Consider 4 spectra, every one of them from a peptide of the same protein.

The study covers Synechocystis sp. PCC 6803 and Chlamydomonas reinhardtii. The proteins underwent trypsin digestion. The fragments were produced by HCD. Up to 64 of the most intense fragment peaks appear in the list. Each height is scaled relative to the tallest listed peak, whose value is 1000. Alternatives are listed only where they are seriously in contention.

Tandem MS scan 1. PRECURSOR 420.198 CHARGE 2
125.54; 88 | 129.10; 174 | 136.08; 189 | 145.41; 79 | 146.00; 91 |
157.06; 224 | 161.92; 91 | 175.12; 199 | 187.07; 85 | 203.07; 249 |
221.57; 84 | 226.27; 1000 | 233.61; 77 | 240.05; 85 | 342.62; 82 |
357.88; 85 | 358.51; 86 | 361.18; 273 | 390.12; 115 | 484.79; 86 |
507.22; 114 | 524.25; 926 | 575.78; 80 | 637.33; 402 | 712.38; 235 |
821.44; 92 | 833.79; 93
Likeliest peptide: SDIYGER
How sure: 98%
Competing matches: n/a
Annotation:
125.54; 88 "unknown" | 129.10; 174 "unknown" | 136.08; 189 "immonium Y" | 145.41; 79 "unknown" | 146.00; 91 "unknown" |
157.06; 224 "unknown" | 161.92; 91 "unknown" | 175.12; 199 "y1" | 187.07; 85 "int(GE)" | 203.07; 249 "b2" |
221.57; 84 "unknown" | 226.27; 1000 "unknown" | 233.61; 77 "unknown" | 240.05; 85 "unknown" | 342.62; 82 "unknown" |
357.88; 85 "unknown" | 358.51; 86 "unknown" | 361.18; 273 "y3" | 390.12; 115 "unknown" | 484.79; 86 "unknown" |
507.22; 114 "y4-NH3" | 524.25; 926 "y4" | 575.78; 80 "unknown" | 637.33; 402 "y5" | 712.38; 235 "unknown" |
821.44; 92 "unknown" | 833.79; 93 "unknown"

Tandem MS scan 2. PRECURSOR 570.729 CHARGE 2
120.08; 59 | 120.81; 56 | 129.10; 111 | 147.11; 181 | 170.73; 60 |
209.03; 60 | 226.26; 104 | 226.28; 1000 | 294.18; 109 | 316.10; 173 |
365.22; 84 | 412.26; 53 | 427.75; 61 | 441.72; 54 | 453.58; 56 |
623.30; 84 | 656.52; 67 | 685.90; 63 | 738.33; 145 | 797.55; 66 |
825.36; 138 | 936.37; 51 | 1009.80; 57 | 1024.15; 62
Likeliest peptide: [Gln->pyro-Glu]-QGM[Oxidation]SDEEAFK
How sure: 99%
Competing matches: n/a
Annotation:
120.08; 59 "immonium F" | 120.81; 56 "unknown" | 129.10; 111 "y1-H2O" | 147.11; 181 "y1" | 170.73; 60 "unknown" |
209.03; 60 "unknown" | 226.26; 104 "unknown" | 226.28; 1000 "unknown" | 294.18; 109 "y2" | 316.10; 173 "b3" |
365.22; 84 "y3" | 412.26; 53 "unknown" | 427.75; 61 "unknown" | 441.72; 54 "unknown" | 453.58; 56 "unknown" |
623.30; 84 "y5" | 656.52; 67 "unknown" | 685.90; 63 "unknown" | 738.33; 145 "y6" | 797.55; 66 "unknown" |
825.36; 138 "y7" | 936.37; 51 "unknown" | 1009.80; 57 "unknown" | 1024.15; 62 "unknown"

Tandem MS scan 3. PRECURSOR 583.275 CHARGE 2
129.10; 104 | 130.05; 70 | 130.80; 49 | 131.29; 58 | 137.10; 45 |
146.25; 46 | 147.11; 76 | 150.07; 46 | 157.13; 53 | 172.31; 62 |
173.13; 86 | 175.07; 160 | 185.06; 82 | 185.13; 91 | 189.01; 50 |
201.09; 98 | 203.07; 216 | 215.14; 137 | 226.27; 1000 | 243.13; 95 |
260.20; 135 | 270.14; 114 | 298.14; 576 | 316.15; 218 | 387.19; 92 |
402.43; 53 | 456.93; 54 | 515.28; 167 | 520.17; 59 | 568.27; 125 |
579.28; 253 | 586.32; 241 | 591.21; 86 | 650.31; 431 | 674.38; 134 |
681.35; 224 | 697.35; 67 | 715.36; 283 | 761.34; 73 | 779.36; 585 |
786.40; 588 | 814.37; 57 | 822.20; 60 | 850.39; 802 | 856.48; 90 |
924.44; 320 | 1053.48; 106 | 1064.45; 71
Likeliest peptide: DSIAEAGM[Oxidation]DIK
How sure: 99%
Competing matches: n/a
Annotation:
129.10; 104 "y1-H2O" | 130.05; 70 "unknown" | 130.80; 49 "unknown" | 131.29; 58 "unknown" | 137.10; 45 "unknown" |
146.25; 46 "unknown" | 147.11; 76 "y1" | 150.07; 46 "unknown" | 157.13; 53 "int(IA-CO)" | 172.31; 62 "unknown" |
173.13; 86 "unknown" | 175.07; 160 "a2" | 185.06; 82 "b2-H2O" | 185.13; 91 "int(IA)" | 189.01; 50 "unknown" |
201.09; 98 "int(AE)" | 203.07; 216 "b2" | 215.14; 137 "unknown" | 226.27; 1000 "unknown" | 243.13; 95 "unknown" |
260.20; 135 "y2" | 270.14; 114 "unknown" | 298.14; 576 "b3-H2O" | 316.15; 218 "b3" | 387.19; 92 "b4" |
402.43; 53 "unknown" | 456.93; 54 "unknown" | 515.28; 167 "y5-CH4SO" | 520.17; 59 "unknown" | 568.27; 125 "unknown" |
579.28; 253 "y5" | 586.32; 241 "y6-CH4SO" | 591.21; 86 "unknown" | 650.31; 431 "y6" | 674.38; 134 "unknown" |
681.35; 224 "unknown" | 697.35; 67 "unknown" | 715.36; 283 "y7-CH4SO" | 761.34; 73 "y7-H2O" | 779.36; 585 "y7" |
786.40; 588 "y8-CH4SO" | 814.37; 57 "unknown" | 822.20; 60 "unknown" | 850.39; 802 "y8" | 856.48; 90 "unknown" |
924.44; 320 "unknown" | 1053.48; 106 "unknown" | 1064.45; 71 "unknown"

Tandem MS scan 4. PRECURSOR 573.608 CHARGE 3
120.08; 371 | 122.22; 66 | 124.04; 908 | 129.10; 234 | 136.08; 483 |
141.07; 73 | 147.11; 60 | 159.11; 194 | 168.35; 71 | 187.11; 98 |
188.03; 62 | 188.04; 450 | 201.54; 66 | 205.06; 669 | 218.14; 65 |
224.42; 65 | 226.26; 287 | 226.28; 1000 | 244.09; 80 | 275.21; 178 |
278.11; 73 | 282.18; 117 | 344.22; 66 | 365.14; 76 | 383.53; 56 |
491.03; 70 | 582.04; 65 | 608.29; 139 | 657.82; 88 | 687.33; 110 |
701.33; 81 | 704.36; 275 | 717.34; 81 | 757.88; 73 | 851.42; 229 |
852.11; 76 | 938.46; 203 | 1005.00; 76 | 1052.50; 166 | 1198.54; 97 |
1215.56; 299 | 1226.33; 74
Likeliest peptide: GM[Oxidation]LSVYNSFNEADKK
How sure: 99%
Competing matches: n/a
Annotation:
120.08; 371 "immonium F" | 122.22; 66 "unknown" | 124.04; 908 "unknown" | 129.10; 234 "y1-H2O" | 136.08; 483 "immonium Y" |
141.07; 73 "b2-CH4SO" | 147.11; 60 "y1" | 159.11; 194 "unknown" | 168.35; 71 "unknown" | 187.11; 98 "y3-NH3 2+" |
188.03; 62 "unknown" | 188.04; 450 "unknown" | 201.54; 66 "unknown" | 205.06; 669 "b2" | 218.14; 65 "unknown" |
224.42; 65 "unknown" | 226.26; 287 "unknown" | 226.28; 1000 "unknown" | 244.09; 80 "int(NE)" | 275.21; 178 "y2" |
278.11; 73 "int(YN)" | 282.18; 117 "unknown" | 344.22; 66 "unknown" | 365.14; 76 "int(YNS)" | 383.53; 56 "unknown" |
491.03; 70 "unknown" | 582.04; 65 "unknown" | 608.29; 139 "y10 2+" | 657.82; 88 "y11 2+" | 687.33; 110 "y6-NH3" |
701.33; 81 "y12 2+" | 704.36; 275 "y6" | 717.34; 81 "unknown" | 757.88; 73 "y13 2+" | 851.42; 229 "y7" |
852.11; 76 "unknown" | 938.46; 203 "y8" | 1005.00; 76 "unknown" | 1052.50; 166 "y9" | 1198.54; 97 "y10-NH3" |
1215.56; 299 "y10" | 1226.33; 74 "unknown"

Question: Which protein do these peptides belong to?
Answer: Acetohydroxy-acid reductoisomerase (CHLRE_10g434750v5, A8IAT4, Chlamydomonas reinhardtii).

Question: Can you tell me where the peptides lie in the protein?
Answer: DSIAEAGMDIK (102-112), SDIYGER (270-276), QGMSDEEAFK (297-306), GMLSVYNSFNEADKK (324-338).

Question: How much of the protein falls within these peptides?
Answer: The covered part amounts to 43 of 555 residues (8%).